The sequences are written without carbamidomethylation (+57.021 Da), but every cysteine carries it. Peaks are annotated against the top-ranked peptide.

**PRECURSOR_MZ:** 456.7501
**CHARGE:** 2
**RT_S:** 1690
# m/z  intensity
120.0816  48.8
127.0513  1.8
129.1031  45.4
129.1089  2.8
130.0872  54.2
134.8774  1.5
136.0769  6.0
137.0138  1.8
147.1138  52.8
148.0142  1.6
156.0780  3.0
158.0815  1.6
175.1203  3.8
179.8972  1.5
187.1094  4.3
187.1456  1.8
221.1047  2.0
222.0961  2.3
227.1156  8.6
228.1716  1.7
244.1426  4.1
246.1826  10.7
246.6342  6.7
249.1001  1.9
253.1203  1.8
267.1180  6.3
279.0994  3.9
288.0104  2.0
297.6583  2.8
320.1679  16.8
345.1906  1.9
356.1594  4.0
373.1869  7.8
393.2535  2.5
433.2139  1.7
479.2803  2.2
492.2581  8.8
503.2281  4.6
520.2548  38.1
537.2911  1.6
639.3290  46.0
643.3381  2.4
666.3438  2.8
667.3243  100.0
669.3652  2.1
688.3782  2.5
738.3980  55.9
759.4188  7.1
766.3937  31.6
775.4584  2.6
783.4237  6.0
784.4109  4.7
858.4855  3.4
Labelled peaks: y1 147.1138 | y2 246.1826 | y3 393.2535 | y5 669.3652 | b2 244.1426 | b3 373.1869 | b4 520.2548 | b5 667.3243 | b6 766.3937 | y1-H2O 129.1031 | y1-NH3 130.0872 | y2-H2O 228.1716 | b2-NH3 227.1156 | b3-NH3 356.1594 | b4-NH3 503.2281 | a3 345.1906 | a4 492.2581 | a5 639.3290 | a6 738.3980 | imm. F 120.0816
Interpretation: SREFFVK - 98%
PTMs: none
Chemical formula: C43H65N11O11
Error: -0.9 ppm
Share of listed intensity explained: 82%
Bond coverage: 5 of 6
From protein: Chromodomain-helicase-DNA-binding protein Mi-2 homolog isoform X1 (LOC113504594, A0A7E5WPT3)
Protein's organism: Trichoplusia ni
Order taken from the database: S1-R2

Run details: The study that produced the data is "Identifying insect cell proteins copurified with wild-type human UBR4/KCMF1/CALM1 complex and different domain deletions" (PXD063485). The analysed material came from Trichoplusia ni. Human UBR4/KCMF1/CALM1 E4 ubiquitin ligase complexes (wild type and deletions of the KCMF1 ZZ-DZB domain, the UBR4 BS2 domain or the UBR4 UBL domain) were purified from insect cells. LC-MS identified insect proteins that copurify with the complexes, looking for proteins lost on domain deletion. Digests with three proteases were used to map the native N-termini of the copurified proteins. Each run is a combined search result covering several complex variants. The sample: strain: High Five cells; material: purified recombinant human UBR4/KCMF1/CALM1 complex with copurified insect proteins; extract: HisTrap affinity and size-exclusion purification. Digestion protease: trypsin. Instrument = Orbitrap Exploris 480; fragmentation = HCD.